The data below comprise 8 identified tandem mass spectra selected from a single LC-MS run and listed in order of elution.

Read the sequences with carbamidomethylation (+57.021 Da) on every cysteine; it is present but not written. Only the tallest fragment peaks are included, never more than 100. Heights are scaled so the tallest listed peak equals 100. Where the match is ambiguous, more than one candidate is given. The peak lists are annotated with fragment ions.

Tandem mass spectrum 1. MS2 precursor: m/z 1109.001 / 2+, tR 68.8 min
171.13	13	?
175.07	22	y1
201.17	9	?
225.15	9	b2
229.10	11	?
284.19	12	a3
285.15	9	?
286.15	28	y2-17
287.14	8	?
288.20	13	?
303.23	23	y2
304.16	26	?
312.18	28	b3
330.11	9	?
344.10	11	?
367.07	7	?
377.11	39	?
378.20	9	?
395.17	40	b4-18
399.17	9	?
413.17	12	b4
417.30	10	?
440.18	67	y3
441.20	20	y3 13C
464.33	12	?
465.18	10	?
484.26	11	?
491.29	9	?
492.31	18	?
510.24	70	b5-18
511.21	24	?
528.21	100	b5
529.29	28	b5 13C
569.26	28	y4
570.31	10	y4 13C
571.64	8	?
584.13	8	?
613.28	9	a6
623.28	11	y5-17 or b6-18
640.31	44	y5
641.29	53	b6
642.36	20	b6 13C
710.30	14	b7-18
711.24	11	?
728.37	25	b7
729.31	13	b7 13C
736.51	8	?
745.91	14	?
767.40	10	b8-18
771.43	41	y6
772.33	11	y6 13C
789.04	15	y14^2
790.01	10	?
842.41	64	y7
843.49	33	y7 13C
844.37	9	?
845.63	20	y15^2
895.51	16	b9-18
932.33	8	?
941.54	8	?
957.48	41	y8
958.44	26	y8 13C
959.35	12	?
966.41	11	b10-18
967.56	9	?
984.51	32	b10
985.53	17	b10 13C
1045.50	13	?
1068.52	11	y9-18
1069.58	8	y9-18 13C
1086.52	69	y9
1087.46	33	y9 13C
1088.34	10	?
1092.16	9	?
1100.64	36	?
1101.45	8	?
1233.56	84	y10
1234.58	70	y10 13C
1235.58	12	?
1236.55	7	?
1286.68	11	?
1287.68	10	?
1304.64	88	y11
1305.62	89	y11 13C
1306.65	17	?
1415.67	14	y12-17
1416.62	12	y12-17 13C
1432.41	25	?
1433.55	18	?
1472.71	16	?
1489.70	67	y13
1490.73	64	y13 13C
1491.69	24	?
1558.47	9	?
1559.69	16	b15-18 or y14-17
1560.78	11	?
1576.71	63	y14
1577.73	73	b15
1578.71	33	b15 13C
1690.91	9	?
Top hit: [Gln->pyro-Glu]-QLSTDLSGQAFEDAMAEHQR
Est. probability: 99%
Formula: C92H141N27O35S | From protein: Myomesin-3 (MYOM3, Q5VTT5) | Protein's organism: Homo sapiens | Neutral mass: 2215.987 Da

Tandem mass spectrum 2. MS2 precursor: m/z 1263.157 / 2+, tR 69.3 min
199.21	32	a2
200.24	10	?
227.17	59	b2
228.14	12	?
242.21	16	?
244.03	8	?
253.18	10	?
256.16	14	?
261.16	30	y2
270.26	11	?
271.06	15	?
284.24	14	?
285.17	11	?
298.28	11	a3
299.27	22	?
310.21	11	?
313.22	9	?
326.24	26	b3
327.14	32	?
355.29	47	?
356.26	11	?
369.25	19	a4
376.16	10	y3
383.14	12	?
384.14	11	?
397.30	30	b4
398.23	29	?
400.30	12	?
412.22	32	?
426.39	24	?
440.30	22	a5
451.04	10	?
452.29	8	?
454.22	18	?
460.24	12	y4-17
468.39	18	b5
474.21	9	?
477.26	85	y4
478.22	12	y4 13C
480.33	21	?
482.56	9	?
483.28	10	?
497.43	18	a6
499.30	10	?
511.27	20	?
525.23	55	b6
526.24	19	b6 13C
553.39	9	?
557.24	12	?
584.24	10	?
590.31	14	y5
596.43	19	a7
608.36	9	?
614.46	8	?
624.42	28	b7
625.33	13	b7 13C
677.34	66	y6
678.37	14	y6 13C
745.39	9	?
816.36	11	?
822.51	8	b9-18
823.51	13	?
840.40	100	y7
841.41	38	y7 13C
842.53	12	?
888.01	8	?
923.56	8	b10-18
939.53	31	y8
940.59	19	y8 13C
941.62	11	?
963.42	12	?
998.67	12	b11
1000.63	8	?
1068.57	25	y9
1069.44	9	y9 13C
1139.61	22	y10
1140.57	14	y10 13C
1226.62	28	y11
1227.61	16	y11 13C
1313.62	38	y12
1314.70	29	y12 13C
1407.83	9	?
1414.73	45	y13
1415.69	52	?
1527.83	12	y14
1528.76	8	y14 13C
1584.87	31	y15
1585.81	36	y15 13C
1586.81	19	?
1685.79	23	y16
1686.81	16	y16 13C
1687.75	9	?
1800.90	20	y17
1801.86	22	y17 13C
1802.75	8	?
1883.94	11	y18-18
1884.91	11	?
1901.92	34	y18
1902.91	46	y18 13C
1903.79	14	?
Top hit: IIVAAGVTDTGLTSSAEVYSITDNK
Est. probability: 99%
Formula: C109H181N27O41 | From protein: Kelch-like protein 40 (KLHL40, Q2TBA0) | Protein's organism: Homo sapiens | Neutral mass: 2524.299 Da

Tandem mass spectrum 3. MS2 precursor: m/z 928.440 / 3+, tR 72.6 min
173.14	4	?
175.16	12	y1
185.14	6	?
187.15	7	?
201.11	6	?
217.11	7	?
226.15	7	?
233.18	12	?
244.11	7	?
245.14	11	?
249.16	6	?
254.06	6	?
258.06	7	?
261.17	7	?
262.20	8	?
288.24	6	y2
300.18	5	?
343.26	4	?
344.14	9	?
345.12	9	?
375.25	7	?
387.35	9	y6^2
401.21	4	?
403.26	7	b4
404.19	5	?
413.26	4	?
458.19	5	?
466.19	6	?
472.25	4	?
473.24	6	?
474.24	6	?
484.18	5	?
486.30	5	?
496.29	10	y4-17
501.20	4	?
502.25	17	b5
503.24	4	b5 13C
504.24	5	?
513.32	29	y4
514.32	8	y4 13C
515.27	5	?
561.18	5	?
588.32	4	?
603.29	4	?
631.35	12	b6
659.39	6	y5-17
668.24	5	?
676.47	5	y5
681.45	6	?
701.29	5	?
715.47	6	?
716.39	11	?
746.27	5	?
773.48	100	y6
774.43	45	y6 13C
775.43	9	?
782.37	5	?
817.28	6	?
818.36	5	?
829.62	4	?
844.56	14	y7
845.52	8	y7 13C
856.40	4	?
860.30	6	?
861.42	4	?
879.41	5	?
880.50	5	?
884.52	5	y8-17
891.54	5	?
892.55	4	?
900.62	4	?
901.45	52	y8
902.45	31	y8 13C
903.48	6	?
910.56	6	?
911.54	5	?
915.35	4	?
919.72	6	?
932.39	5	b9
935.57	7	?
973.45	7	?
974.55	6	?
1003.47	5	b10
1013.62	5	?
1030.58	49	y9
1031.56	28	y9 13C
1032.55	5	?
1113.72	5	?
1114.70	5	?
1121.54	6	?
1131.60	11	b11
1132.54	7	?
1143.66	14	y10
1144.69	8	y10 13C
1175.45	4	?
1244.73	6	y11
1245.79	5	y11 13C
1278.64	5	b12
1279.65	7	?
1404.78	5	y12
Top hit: ASPFVEGEDAQFTCTIEGAPYPQIR
Est. probability: 99%
Formula: C123H183N31O41S | From protein: Obscurin (OBSCN, Q5VST9) | Protein's organism: Homo sapiens | Neutral mass: 2782.298 Da

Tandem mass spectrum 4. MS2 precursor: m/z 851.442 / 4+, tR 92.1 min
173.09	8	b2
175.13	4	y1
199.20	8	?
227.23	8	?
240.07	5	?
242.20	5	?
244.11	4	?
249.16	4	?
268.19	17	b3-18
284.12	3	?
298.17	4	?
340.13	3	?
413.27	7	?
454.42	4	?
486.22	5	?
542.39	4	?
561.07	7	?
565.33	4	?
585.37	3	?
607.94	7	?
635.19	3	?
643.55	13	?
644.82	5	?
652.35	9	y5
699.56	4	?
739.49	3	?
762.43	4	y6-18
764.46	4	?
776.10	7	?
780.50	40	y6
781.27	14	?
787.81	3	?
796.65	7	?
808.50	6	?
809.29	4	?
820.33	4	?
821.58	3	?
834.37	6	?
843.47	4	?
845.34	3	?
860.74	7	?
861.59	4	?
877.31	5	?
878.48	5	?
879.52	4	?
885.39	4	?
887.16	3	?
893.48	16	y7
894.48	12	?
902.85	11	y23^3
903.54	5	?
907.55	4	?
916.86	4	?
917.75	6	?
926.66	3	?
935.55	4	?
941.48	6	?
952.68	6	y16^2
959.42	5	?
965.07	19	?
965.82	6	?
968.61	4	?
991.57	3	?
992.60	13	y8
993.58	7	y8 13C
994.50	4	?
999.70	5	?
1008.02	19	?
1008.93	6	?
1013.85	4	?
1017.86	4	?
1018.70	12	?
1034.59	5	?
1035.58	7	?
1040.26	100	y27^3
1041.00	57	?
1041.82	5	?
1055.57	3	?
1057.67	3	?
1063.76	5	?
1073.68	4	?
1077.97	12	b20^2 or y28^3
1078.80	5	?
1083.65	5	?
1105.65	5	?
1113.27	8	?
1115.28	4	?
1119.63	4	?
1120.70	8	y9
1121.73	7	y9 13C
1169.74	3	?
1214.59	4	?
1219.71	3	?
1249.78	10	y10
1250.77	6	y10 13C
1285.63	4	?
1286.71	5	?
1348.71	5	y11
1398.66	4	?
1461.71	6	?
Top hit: ATLPEADGERQSIMAIQNEVEKVIQSYNIR
Est. probability: 99%
Formula: C145H240N42O50S | From protein: Alpha-actinin-2 (ACTN2, P35609) | Protein's organism: Homo sapiens | Neutral mass: 3401.739 Da

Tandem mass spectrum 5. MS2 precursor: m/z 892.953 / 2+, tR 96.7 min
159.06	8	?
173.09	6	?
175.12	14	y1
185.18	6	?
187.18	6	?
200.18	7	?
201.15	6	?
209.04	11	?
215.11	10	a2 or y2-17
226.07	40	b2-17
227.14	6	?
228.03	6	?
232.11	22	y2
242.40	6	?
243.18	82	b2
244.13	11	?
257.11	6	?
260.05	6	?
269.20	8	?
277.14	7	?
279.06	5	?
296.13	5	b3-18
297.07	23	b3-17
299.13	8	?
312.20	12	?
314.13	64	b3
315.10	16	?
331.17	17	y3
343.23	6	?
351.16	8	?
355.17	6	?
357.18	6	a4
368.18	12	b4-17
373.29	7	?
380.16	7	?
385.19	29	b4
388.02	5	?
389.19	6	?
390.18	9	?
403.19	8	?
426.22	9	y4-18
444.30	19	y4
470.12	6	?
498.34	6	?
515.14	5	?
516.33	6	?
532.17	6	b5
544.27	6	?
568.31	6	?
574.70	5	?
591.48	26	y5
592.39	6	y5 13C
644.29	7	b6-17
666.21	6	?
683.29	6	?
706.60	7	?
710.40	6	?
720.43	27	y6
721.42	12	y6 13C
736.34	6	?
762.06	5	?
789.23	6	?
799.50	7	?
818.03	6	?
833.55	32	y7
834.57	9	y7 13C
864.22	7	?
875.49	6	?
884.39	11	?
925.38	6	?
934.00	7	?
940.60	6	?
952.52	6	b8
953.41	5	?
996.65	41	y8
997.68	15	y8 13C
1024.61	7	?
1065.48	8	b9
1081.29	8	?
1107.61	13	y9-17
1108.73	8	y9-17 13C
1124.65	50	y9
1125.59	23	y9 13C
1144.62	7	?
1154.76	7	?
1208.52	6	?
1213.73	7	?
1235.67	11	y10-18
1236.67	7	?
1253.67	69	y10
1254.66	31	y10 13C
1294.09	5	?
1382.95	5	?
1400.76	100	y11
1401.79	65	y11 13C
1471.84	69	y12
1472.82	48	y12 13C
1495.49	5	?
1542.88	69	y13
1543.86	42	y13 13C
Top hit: NQAAFEQYLEFLVGR
Est. probability: 99%
Formula: C82H121N21O24 | From protein: Obscurin (OBSCN, Q5VST9) | Protein's organism: Homo sapiens | Neutral mass: 1783.891 Da

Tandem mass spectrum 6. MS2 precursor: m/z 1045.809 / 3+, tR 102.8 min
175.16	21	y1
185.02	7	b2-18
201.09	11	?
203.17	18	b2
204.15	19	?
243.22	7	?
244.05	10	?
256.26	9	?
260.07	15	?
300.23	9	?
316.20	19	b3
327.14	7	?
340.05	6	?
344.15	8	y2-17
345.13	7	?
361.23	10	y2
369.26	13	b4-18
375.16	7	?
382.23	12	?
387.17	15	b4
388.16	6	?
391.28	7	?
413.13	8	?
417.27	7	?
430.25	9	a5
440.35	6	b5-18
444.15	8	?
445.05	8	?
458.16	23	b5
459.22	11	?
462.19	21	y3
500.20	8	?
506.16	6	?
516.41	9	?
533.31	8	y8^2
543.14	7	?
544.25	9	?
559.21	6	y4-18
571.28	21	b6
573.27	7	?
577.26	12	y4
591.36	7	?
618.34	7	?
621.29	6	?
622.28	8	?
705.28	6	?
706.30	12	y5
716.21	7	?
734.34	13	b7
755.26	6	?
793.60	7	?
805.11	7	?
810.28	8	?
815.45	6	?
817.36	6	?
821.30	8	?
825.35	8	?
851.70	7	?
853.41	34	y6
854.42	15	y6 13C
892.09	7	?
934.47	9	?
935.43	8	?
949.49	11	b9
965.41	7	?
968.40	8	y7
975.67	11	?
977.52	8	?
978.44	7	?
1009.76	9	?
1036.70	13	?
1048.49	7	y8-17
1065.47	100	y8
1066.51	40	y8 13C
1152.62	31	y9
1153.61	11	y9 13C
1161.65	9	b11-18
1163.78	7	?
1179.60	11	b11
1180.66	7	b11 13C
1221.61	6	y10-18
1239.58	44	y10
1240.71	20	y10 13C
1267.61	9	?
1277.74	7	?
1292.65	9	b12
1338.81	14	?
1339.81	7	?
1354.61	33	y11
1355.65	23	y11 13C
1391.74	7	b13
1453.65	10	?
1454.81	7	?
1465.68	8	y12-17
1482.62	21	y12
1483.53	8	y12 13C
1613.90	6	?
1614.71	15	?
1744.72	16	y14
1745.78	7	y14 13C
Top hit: AMLAAIYNTTELVMMQDSSPDFEDTWR
Est. probability: 99%
Formula: C136H207N33O46S3 | From protein: Ubiquinone biosynthesis protein COQ9, mitochondrial (COQ9, O75208) | Protein's organism: Homo sapiens | Neutral mass: 3134.405 Da

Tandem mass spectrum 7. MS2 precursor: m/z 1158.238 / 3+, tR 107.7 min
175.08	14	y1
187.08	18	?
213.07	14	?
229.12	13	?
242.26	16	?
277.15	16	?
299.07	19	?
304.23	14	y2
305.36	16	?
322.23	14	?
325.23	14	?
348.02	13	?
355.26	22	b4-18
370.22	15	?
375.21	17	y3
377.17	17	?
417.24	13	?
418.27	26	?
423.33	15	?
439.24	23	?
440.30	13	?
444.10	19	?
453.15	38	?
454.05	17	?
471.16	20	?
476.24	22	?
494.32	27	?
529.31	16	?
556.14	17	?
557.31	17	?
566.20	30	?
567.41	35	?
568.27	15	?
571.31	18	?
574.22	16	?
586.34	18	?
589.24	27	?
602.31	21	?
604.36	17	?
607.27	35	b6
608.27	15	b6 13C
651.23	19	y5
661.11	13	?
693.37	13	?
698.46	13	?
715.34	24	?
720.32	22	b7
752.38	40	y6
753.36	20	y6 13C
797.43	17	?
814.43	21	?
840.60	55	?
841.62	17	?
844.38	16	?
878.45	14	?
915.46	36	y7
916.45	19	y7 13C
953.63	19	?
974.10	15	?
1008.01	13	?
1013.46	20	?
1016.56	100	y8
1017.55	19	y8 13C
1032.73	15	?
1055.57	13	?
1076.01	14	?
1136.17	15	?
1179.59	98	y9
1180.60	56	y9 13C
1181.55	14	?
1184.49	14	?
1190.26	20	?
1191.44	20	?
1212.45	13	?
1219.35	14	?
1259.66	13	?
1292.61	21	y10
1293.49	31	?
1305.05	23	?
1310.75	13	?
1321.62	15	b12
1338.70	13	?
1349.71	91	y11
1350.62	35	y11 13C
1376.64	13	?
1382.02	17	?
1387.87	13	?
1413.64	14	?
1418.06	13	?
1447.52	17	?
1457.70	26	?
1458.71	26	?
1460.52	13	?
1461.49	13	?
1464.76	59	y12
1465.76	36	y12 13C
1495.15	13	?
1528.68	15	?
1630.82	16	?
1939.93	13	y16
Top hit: IATSAYIPLNNYLVFNDVDGLYTYTFEAER
Est. probability: 99%
Formula: C161H234N36O50 | From protein: NEDD8-activating enzyme E1 catalytic subunit (UBA3, Q8TBC4) | Protein's organism: Homo sapiens | Neutral mass: 3471.692 Da

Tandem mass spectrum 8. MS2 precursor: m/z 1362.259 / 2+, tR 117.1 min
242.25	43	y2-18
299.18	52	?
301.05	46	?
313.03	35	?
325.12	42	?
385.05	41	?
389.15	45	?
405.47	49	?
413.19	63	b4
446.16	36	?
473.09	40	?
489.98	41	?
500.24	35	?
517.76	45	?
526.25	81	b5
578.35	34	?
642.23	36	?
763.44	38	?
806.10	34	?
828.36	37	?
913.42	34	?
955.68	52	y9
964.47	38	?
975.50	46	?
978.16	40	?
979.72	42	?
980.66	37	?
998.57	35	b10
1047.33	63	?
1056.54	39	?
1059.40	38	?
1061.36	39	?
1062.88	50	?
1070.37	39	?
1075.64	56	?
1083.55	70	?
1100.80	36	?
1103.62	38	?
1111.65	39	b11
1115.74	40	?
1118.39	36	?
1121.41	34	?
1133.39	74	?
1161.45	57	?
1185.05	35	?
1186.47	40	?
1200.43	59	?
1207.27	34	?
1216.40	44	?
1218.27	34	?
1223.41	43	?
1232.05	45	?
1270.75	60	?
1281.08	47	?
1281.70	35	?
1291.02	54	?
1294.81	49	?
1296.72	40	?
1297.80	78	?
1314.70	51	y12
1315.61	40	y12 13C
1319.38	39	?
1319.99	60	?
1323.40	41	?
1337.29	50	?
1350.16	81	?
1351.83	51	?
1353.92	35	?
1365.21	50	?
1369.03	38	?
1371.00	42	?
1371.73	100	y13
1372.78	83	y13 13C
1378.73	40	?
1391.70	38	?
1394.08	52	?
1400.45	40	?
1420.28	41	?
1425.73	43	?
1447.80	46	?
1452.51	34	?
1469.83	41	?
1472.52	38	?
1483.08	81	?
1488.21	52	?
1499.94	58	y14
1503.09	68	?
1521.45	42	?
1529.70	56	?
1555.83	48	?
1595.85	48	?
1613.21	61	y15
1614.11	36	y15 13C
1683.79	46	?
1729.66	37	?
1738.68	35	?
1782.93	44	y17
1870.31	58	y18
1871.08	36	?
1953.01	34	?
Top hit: NLNAIQTVSGILQGPFDLGNQLLGLK
Est. probability: 90%
Formula: C122H203N33O37 | From protein: Protein unc-45 homolog B (UNC45B, Q8IWX7) | Protein's organism: Homo sapiens | Neutral mass: 2722.503 Da

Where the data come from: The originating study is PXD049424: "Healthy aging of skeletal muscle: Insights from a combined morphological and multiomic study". Organism: Homo sapiens. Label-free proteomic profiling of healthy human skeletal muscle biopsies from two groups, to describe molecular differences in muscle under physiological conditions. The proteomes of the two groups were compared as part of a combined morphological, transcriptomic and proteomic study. The proteins were cleaved with trypsin. Spectra from Orbitrap Fusion Lumos, fragmentation method HCD. Fragment tolerance: 0.5 m/z.